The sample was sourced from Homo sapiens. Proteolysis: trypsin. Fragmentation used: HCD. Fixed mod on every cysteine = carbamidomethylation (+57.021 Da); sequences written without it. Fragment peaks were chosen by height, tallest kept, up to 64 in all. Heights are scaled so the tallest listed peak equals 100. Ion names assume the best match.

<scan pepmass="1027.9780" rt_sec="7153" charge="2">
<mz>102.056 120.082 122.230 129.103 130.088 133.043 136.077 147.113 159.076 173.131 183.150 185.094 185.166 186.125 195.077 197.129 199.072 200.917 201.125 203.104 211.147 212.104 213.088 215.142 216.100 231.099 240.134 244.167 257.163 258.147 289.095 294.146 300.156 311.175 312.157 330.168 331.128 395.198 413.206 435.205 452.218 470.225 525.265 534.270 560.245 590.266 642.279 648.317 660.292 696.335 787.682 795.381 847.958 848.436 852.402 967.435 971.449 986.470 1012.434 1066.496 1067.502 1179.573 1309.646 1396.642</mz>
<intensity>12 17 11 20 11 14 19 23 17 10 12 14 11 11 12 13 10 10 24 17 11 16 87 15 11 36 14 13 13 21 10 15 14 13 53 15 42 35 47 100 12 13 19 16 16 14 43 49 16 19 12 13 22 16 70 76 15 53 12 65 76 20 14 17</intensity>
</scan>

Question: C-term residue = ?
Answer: Lysine, K.

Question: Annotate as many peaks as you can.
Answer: {"435.205": "y3", "213.088": "b2-H2O", "1067.502": "y9 isotope", "967.435": "y8", "852.402": "y7", "1066.496": "y9", "312.157": "b3-H2O", "648.317": "y5", "413.206": "b4-H2O", "642.279": "b7-H2O", "331.128": "int(TGGD)", "231.099": "b2", "201.125": "int(TV)", "147.113": "y1", "258.147": "y2-NH3", "1179.573": "y10", "129.103": "y1-H2O", "159.076": "int(TG)", "120.082": "immonium F", "203.104": "a2", "660.292": "b7", "534.270": "y4", "330.168": "b3", "971.449": "b10-H2O", "133.043": "immonium C(cam)", "795.381": "y6", "257.163": "y2-H2O", "470.225": "b5-H2O", "102.056": "a1", "130.088": "y1-NH3", "216.100": "int(TGG)"}

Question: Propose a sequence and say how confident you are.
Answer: {"Q[+0.9840]TVTGGDSEIVDGFNVCQK": 0.99}

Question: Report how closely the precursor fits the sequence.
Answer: The theoretical value, m/z 1027.9704, yields a relative error of +7.4 ppm.